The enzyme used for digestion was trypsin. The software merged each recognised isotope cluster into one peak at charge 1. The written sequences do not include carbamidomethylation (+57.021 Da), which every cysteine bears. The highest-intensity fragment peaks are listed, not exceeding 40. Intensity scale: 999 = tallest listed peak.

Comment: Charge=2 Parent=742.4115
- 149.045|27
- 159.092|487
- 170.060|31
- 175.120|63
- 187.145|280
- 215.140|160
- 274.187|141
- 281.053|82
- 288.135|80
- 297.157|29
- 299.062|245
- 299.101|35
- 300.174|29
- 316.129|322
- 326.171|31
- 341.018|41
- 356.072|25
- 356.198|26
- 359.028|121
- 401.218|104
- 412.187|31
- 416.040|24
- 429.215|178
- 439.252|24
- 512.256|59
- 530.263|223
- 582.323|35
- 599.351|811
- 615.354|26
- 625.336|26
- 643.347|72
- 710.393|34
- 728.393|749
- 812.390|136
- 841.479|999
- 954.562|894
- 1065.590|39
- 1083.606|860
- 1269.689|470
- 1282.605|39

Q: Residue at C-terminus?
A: R, arginine.

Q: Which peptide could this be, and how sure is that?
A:
1) TLWELIEPVEVR, probability 99%

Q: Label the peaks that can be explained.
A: 175.12 [y1], 274.19 [y2], 599.35 [y5], 728.39 [y6], 841.48 [y7], 954.56 [y8], 1083.61 [y9], 1269.69 [y10], 215.14 [b2], 401.22 [b3], 530.26 [b4], 643.35 [b5], 582.32 [y5-NH3], 710.39 [y6-H2O], 1065.59 [y9-H2O], 512.26 [b4-H2O], 625.34 [b5-H2O], 187.15 [a2], 615.35 [a5], 288.14 [internal WE-CO], 300.17 [internal LW], 316.13 [internal WE], 326.17 [internal EPV], 429.22 [internal LWE], 439.25 [internal IEPV], 159.09 [imm. W]